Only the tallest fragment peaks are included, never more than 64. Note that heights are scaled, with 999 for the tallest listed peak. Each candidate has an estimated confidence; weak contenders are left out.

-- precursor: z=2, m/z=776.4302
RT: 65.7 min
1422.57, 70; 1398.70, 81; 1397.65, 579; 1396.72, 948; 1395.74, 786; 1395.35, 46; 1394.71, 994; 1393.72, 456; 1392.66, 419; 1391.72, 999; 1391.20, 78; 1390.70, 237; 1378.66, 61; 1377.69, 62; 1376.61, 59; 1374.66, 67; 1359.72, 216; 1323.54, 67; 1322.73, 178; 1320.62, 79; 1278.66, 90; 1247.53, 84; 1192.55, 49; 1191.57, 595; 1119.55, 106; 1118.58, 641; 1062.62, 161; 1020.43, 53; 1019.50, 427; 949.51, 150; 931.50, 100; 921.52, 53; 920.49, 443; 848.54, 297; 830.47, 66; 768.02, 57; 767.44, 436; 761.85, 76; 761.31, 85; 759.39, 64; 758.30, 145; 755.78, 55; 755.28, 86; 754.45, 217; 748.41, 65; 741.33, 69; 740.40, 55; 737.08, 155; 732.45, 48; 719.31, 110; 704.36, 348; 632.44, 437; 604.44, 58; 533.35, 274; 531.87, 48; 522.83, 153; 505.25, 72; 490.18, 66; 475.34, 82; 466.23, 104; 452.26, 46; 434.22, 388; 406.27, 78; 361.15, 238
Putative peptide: (tmtpro)-EVVSETIESVR - 0.99
Modifications: a TMTpro tag on the N-terminus
Chemical formula: C60[13C]7H115N15[15N]2O24
Calculated monoisotopic mass: 1550.8476 Da
Precursor mass error: -1.2 ppm
Explained intensity: 43%
Bond coverage: 10 of 10
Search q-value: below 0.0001
Fragment matches:
361.15,y3
406.27,a1
434.22,b1
490.18,y4
505.25,a2
533.35,b2
604.44,a3
632.44,b3
704.36,y6
719.31,b4
767.44,precursor-H2O²⁺
830.47,b5-H2O
848.54,b5
920.49,y8
931.50,b6-H2O
949.51,b6
1019.50,y9
1020.43,y9 13C
1062.62,b7
1118.58,y10
1119.55,y10 13C
1191.57,b8
1192.55,b8 13C
1278.66,b9
1359.72,b10-H2O
1377.69,b10
1378.66,b10 13C

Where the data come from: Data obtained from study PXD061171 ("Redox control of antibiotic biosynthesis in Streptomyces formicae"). The sample comes from Streptomyces formicae. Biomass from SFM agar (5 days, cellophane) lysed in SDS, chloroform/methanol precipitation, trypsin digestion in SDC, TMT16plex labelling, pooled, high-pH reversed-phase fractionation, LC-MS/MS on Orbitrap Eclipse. The sample: material: whole-cell biomass; medium: SFM agar; time: 5 days growth. Digestion was done with trypsin. Spectra from Orbitrap Eclipse, fragmentation method CID. Low-resolution MS/MS; allow 0.5 m/z on fragment masses.